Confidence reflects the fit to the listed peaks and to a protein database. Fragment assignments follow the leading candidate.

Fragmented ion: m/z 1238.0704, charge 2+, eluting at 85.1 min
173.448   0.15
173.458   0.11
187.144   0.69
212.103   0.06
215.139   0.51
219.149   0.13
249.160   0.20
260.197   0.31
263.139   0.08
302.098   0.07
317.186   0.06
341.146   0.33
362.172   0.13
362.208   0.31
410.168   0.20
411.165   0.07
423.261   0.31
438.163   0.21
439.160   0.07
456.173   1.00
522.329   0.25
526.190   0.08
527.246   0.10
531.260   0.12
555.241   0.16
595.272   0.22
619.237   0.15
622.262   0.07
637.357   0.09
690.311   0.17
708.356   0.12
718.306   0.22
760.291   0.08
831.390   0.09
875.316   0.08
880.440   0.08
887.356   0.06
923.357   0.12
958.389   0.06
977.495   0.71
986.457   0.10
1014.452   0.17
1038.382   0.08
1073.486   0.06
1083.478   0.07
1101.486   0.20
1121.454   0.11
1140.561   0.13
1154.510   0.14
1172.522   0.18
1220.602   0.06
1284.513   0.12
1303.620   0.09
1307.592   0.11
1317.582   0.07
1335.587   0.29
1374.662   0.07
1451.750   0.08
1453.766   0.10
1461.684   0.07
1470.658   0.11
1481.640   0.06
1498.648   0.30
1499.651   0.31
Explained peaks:
  260.197 y2 +IK
  423.261 y3 +Y
  522.329 y4 +V
  637.357 y5 +D
  880.440 y8 +GGE
  977.495 y9 +P
  1140.561 y10 +Y
  1303.620 y11 +Y
  1374.662 y12 +A
  1461.684 y13 +S
  215.139 b2 +TI
  362.208 b3 +F
  1014.452 b9
  1101.486 b10 +S
  1172.522 b11 +A
  1335.587 b12 +Y
  1498.648 b13 +Y
  1083.478 b10-H2O
  1154.510 b11-H2O
  1317.582 b12-H2O
  187.144 a2
  986.457 a9
  1073.486 a10
  1307.592 a12
  1470.658 a13
  212.103 internal-PGG
  263.139 internal-VY
  302.098 internal-DGE
  341.146 internal-PGGE
  362.172 internal-FVD
  411.165 internal-DHSA
  439.160 internal-GEDH
  456.173 internal-PGGED
  555.241 internal-PGGEDV
  1499.651 b13+i
First choice: TIFVDGEDHSAYYPGGEDVYIK (0.99)
Formula: C113H159N25O38
Calculated monoisotopic mass: 2474.1278 Da
Cleavages seen: 12 of 21
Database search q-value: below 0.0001
Organism: Fusobacterium nucleatum

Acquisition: Sample: Fusobacterium nucleatum subsp. nucleatum ATCC 23726. Conditions of this sample: strain: ATCC 23726; material: cells; genome: NZ_CP028109.1. Peptides were produced with trypsin as the protease. The fragmentation method was HCD, and the measurements were made on Orbitrap Fusion.